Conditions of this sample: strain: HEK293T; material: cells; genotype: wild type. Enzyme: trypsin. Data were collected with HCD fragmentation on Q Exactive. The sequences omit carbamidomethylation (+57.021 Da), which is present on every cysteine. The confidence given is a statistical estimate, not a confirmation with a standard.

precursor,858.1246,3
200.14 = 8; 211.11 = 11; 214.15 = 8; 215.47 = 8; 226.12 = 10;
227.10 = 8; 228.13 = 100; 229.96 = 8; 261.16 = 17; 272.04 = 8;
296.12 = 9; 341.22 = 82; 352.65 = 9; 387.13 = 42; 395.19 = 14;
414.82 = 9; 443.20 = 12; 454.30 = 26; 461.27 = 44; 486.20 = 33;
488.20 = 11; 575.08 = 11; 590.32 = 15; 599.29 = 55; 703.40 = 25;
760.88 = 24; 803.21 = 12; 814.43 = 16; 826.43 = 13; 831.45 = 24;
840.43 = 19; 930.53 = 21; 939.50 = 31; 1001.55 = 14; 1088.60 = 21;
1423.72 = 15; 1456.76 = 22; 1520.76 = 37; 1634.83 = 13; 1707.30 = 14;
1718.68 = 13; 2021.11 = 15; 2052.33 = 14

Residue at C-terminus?
It is lysine (K).

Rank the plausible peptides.
VQILPECVLPSTM(+15.99)SAVQLESLNK (almost certain)

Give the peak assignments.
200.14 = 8 a(2)+; 211.11 = 11 b(2)-NH3+; 214.15 = 8 ?; 215.47 = 8 ?; 226.12 = 10 ?;
227.10 = 8 internal PE; 228.13 = 100 b(2)+; 229.96 = 8 ?; 261.16 = 17 y(2)+; 272.04 = 8 ?;
296.12 = 9 ?; 341.22 = 82 b(3)+; 352.65 = 9 ?; 387.13 = 42 internal PEC; 395.19 = 14 ?;
414.82 = 9 ?; 443.20 = 12 ?; 454.30 = 26 b(4)+; 461.27 = 44 y(4)+; 486.20 = 33 internal PECV;
488.20 = 11 ?; 575.08 = 11 ?; 590.32 = 15 y(5)+; 599.29 = 55 internal PECVL; 703.40 = 25 y(6)+;
760.88 = 24 y(14)++; 803.21 = 12 ?; 814.43 = 16 y(7)-NH3+; 826.43 = 13 ?; 831.45 = 24 y(7)+;
840.43 = 19 b(7)+; 930.53 = 21 y(8)+; 939.50 = 31 b(8)+; 1001.55 = 14 y(9)+; 1088.60 = 21 y(10)+;
1423.72 = 15 y(13)+; 1456.76 = 22 y(14)-CH4SO+; 1520.76 = 37 y(14)+; 1634.83 = 13 ?; 1707.30 = 14 ?;
1718.68 = 13 ?; 2021.11 = 15 ?; 2052.33 = 14 ?

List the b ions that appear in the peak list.
b2, b3, b4, b7 and b8.

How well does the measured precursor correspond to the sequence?
The error is +9.0 ppm, given a calculated m/z of 858.1169.

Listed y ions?
y2, y4, y5, y6, y7, y8, y9, y10, y13 and y14.